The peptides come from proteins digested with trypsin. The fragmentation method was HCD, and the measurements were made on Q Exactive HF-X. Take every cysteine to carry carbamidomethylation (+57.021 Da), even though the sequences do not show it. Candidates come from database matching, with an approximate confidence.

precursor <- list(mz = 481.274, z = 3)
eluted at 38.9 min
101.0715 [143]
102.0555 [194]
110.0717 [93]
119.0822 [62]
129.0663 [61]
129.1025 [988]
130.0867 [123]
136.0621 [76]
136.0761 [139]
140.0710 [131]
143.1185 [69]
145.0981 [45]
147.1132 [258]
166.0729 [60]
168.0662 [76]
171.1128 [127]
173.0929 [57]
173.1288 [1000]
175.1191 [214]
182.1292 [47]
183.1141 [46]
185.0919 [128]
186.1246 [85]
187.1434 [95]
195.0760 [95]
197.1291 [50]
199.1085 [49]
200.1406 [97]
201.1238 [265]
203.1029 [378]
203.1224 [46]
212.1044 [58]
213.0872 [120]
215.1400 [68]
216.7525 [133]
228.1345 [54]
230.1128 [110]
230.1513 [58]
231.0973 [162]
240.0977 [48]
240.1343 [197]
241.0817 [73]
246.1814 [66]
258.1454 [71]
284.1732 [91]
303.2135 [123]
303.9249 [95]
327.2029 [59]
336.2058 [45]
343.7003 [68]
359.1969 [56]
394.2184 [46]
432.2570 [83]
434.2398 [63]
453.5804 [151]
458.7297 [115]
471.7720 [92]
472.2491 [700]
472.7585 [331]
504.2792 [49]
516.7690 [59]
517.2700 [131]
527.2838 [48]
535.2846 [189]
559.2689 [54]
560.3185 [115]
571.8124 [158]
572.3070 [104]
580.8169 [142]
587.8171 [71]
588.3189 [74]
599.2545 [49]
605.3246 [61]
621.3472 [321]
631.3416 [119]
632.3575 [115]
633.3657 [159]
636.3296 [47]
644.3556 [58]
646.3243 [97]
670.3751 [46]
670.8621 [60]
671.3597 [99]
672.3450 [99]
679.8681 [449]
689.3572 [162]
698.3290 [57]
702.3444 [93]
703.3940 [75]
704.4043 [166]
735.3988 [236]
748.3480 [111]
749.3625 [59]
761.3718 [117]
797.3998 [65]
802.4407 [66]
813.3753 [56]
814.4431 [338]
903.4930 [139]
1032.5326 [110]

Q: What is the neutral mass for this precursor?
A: A neutral mass of 1440.800 Da follows from (m/z − 1.00728) × 3.

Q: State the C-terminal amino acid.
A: K, lysine.

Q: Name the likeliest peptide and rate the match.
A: SIVAEKPSNQLQK
How sure: very high, 99%

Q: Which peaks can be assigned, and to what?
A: 101.0715 imm Q, 102.0555 imm E, 129.1025 y1-H2O, 130.0867 y1-NH3, 147.1132 y1, 173.1288 a2, 183.1141 b2-H2O, 201.1238 b2, 258.1454 y2-NH3, 359.1969 y6++, 471.7720 y8++, 527.2838 y9-H2O++, 571.8124 y10++, 621.3472 y11++, 814.4431 y7

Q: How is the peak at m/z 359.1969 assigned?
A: m/z 359.1969, ion y6++, the last 6 residues (SNQLQK), charge 2+.

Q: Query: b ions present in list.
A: b2.